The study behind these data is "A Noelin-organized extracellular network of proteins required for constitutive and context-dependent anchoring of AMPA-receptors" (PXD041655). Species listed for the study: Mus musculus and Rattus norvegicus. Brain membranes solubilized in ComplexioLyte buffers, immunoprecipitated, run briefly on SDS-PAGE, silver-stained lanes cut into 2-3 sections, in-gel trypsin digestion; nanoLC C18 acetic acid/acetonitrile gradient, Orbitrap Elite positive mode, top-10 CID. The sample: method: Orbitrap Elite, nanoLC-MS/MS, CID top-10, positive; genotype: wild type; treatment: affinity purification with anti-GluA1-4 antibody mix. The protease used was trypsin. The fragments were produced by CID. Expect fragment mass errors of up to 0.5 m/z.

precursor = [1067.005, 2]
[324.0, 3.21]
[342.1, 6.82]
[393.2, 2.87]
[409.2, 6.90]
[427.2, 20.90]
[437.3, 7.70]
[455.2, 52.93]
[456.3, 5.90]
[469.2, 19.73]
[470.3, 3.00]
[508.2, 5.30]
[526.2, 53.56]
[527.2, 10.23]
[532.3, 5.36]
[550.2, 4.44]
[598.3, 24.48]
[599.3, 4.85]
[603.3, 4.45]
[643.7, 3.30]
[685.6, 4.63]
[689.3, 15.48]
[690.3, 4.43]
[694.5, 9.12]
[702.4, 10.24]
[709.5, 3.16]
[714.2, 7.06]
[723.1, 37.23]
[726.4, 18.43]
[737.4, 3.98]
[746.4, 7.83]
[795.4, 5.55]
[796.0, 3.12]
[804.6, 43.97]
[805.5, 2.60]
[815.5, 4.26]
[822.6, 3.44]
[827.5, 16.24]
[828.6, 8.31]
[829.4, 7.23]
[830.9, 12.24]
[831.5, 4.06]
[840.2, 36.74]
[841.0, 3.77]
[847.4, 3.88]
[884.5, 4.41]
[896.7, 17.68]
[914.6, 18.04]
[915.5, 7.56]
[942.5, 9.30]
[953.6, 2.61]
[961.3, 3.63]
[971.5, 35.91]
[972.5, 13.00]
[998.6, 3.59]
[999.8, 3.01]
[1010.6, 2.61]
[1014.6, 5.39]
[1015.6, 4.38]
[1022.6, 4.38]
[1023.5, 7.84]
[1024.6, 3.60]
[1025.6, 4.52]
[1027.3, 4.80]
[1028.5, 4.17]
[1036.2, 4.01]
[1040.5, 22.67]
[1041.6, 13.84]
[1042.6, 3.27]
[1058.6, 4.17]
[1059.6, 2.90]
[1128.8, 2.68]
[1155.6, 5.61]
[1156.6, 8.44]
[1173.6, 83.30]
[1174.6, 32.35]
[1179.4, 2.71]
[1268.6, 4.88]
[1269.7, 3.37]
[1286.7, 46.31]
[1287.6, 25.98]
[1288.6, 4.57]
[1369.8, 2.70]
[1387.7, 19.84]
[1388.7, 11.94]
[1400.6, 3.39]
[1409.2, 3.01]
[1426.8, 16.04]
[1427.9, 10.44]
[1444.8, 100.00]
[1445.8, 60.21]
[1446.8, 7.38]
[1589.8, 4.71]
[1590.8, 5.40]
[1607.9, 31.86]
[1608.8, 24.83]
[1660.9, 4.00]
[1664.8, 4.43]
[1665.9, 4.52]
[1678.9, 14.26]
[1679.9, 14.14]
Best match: [-17.0265]-QTEIAYGTLDSGSTKEFFR
Match probability: 0.99
Other contenders: nothing close
Calculated mass: 2132.0062 Da; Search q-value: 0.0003; Observed mass: 2131.995 Da
Labelled peaks: {"y3": 469.2, "y4": 598.3, "y5": 726.4, "y6": 827.5, "y7": 914.6, "y8": 971.5, "y10": 1173.6, "y11": 1286.7, "y12": 1387.7, "y12^2": 694.5, "y13": 1444.8, "y13^2": 723.1, "y14": 1607.9, "y14^2": 804.6, "y15": 1678.9, "y15^2": 840.2, "y16^2": 896.7, "b3": 342.1, "b4": 455.2, "b5": 526.2, "b6": 689.3, "b7": 746.4, "b8": 847.4, "b16": 1664.8, "y9-H2O": 1040.5, "y10-H2O": 1155.6, "y10-NH3": 1156.6, "y11-H2O": 1268.6, "y12-H2O": 1369.8, "y13-H2O": 1426.8, "y14-H2O": 1589.8, "y14-NH3": 1590.8, "y15-H2O": 1660.9, "b4-H2O": 437.3, "b5-H2O": 508.2, "b9-H2O": 942.5, "a4": 427.2, "b4 isotope": 456.3, "y3 isotope": 470.3, "b5 isotope": 527.2, "y4 isotope": 599.3, "b6 isotope": 690.3, "y6 isotope": 828.6, "y7 isotope": 915.5, "y8 isotope": 972.5, "y10 isotope": 1174.6, "y11 isotope": 1287.6, "y12 isotope": 1388.7, "y13-H2O isotope": 1427.9, "y13 isotope": 1445.8, "y14 isotope": 1608.8, "b16 isotope": 1665.9, "y15 isotope": 1679.9}